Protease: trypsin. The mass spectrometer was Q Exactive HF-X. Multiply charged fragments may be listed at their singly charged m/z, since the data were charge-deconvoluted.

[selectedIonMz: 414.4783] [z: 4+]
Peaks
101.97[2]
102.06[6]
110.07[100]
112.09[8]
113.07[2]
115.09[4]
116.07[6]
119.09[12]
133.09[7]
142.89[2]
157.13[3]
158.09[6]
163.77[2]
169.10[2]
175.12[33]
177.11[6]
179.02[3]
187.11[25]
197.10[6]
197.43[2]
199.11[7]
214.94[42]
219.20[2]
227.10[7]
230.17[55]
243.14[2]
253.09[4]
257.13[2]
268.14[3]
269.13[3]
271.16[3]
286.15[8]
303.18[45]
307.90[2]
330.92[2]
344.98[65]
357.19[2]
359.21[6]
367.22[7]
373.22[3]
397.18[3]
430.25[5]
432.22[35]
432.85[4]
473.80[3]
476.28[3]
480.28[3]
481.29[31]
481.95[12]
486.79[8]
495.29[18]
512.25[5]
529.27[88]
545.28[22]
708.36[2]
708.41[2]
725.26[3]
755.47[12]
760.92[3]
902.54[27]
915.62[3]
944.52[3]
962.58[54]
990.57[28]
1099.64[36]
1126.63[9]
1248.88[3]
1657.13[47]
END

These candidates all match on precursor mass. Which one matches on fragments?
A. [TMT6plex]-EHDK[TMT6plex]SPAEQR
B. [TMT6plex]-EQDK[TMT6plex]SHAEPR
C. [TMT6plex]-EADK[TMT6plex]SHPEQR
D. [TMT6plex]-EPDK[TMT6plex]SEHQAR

C fits best. Totals of matched b and y ions: 4 for A, 3 for B, 10 for C and 2 for D.

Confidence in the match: 0.99
Peak identities: [(102.06, "Imm-E"), (110.07, "Imm-H"), (112.09, "Imm-R-NH3"), (158.09, "y1-NH3"), (175.12, "y1"), (199.11, "internal-PE-CO"), (227.10, "internal-PE"), (230.17, "intact tag"), (286.15, "y2-NH3"), (303.18, "y2"), (359.21, "b1"), (430.25, "b2"), (432.22, "y3"), (495.29, "b5^2+"), (512.25, "y4-NH3"), (529.27, "y4"), (545.28, "b3"), (902.54, "b4"), (1126.63, "b6")]